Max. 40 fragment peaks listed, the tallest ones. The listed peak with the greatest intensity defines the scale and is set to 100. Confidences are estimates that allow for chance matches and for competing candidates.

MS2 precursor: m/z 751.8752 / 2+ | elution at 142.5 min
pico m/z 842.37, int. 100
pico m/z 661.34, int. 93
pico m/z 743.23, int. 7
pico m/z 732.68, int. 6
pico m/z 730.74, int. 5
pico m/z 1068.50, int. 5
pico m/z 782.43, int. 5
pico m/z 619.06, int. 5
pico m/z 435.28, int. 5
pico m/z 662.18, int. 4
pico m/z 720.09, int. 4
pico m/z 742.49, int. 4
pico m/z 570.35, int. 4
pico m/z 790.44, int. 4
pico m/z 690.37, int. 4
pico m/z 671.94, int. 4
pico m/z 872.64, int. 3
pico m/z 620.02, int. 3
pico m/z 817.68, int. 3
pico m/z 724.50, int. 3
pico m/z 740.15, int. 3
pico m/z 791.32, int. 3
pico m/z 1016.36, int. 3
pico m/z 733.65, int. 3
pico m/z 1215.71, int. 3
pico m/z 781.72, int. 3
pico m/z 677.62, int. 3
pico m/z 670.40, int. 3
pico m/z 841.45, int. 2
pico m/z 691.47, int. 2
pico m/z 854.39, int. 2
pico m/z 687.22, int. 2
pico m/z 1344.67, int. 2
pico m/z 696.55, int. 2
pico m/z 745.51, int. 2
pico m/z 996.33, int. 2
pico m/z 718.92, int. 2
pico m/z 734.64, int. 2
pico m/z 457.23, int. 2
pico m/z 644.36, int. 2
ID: [TMT6plex]-YNYGDPEFLR
P(correct): 0.95
Calculated monoisotopic mass: 1501.7404 Da | Mass error: -3.1 ppm | Protein match: unspecific monooxygenase (Cyp2t1, E9PSZ7)
What each peak is:
pico m/z 842.37, int. 100 b5
pico m/z 661.34, int. 93 y5
pico m/z 743.23, int. 7 ?
pico m/z 732.68, int. 6 ?
pico m/z 730.74, int. 5 ?
pico m/z 1068.50, int. 5 b7
pico m/z 782.43, int. 5 ?
pico m/z 619.06, int. 5 ?
pico m/z 435.28, int. 5 y3
pico m/z 662.18, int. 4 y5 M+1
pico m/z 720.09, int. 4 ?
pico m/z 742.49, int. 4 ?
pico m/z 570.35, int. 4 ?
pico m/z 790.44, int. 4 ?
pico m/z 690.37, int. 4 ?
pico m/z 671.94, int. 4 ?
pico m/z 872.64, int. 3 ?
pico m/z 620.02, int. 3 ?
pico m/z 817.68, int. 3 ?
pico m/z 724.50, int. 3 ?
pico m/z 740.15, int. 3 ?
pico m/z 791.32, int. 3 ?
pico m/z 1016.36, int. 3 ?
pico m/z 733.65, int. 3 ?
pico m/z 1215.71, int. 3 b8
pico m/z 781.72, int. 3 ?
pico m/z 677.62, int. 3 ?
pico m/z 670.40, int. 3 b3
pico m/z 841.45, int. 2 ?
pico m/z 691.47, int. 2 ?
pico m/z 854.39, int. 2 ?
pico m/z 687.22, int. 2 ?
pico m/z 1344.67, int. 2 ?
pico m/z 696.55, int. 2 ?
pico m/z 745.51, int. 2 ?
pico m/z 996.33, int. 2 ?
pico m/z 718.92, int. 2 ?
pico m/z 734.64, int. 2 ?
pico m/z 457.23, int. 2 ?
pico m/z 644.36, int. 2 y5-NH3

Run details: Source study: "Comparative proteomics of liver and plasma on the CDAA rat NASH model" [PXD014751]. The sample was prepared from Rattus norvegicus. Enzymatic digestion was performed using trypsin. The peptide ions were fragmented by CID; the mass spectrometer was Orbitrap Fusion Lumos. The fragment scans are low resolution (about ±0.5 m/z).